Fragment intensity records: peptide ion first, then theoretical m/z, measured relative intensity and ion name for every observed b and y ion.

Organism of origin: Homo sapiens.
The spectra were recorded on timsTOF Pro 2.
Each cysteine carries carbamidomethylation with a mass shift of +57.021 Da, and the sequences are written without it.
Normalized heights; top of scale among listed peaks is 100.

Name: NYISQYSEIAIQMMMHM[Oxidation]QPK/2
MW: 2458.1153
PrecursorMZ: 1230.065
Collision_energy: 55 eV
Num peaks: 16
278.114 100 b2+
372.224 74 y3+
391.198 85 b3+
606.288 37 b5+
656.318 16 y5+
769.352 63 b6+
918.399 76 y7+
985.426 35 b8+
1049.440 47 y8+
1098.510 16 b9+
1169.547 34 b10+
1282.631 32 b11+
1290.583 35 y10+
1361.620 93 y11+
1474.704 47 y12+
1690.778 18 y14+

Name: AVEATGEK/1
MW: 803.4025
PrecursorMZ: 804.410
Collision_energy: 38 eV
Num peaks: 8
300.155 100 b3+
333.177 52 y3+
371.193 91 b4+
434.225 60 y4+
472.240 47 b5+
505.262 79 y5+
529.262 67 b6+
658.304 79 b7+

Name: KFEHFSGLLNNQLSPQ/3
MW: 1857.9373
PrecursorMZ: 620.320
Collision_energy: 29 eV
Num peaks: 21
244.129 40 y2+
331.161 39 y3+
388.690 42 b6++
405.213 31 b3+
530.285 34 b9++
542.272 25 b4+
587.306 34 b10++
644.328 33 b11++
686.347 35 y6+
689.341 47 b5+
708.357 100 b12++
764.899 20 b13++
776.373 22 b6+
792.394 79 y14++
800.390 44 y7+
808.415 34 b14++
833.394 9 b7+
856.941 9 b15++
946.478 37 b8+
1059.562 31 b9+
1415.707 8 b12+